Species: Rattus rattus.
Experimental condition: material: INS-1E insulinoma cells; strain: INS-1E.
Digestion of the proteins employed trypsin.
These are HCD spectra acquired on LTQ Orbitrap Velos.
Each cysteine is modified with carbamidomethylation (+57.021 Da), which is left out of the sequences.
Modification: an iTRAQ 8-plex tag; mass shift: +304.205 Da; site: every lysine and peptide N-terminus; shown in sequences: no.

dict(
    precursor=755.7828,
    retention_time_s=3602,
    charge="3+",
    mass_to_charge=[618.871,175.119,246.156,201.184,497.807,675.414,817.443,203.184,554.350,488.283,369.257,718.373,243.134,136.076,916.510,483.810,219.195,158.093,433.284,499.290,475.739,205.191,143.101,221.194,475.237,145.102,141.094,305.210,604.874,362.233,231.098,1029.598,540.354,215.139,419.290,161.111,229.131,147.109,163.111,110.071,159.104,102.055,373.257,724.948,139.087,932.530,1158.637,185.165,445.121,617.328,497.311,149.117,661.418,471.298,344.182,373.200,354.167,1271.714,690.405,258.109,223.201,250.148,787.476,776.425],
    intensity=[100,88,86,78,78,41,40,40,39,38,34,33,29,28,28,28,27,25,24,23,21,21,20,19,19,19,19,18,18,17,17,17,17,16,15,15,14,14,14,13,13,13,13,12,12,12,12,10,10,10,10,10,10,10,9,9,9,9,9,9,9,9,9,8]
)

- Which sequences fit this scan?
  KQELELVVTELEAR, probability 0.99

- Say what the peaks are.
  175.119 = y1 +R, 246.156 = y2 +A, 488.283 = y4 +LE, 617.328 = y5 +E, 718.373 = y6 +T, 817.443 = y7 +V, 916.510 = y8 +V, 1029.598 = y9 +L, 1158.637 = y10 +E, 1271.714 = y11 +L, 369.257 = b1^2+ +K, 433.284 = b2^2+ +Q, 497.807 = b3^2+ +E, 554.350 = b4^2+ +L, 618.871 = b5^2+ +E, 675.414 = b6^2+ +L, 724.948 = b7^2+ +V, 158.093 = y1-NH3, 229.131 = y2-NH3, 215.139 = int. EL-CO, 231.098 = int. TE, 243.134 = int. EL, 258.109 = int. QE, 344.182 = int. TEL, 102.055 = imm(E), 305.210 = intact tag

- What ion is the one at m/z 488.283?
  The annotation at m/z 488.283 is y4, which stands for the last 4 residues (LEAR), charge 1+.

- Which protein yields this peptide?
  Myosin heavy chain 14 (Myh14, A0A8I6A9A3, Rattus norvegicus), residues 979 to 992.

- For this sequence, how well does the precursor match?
  Referenced to the computed m/z of 755.7806, the error is +2.8 ppm.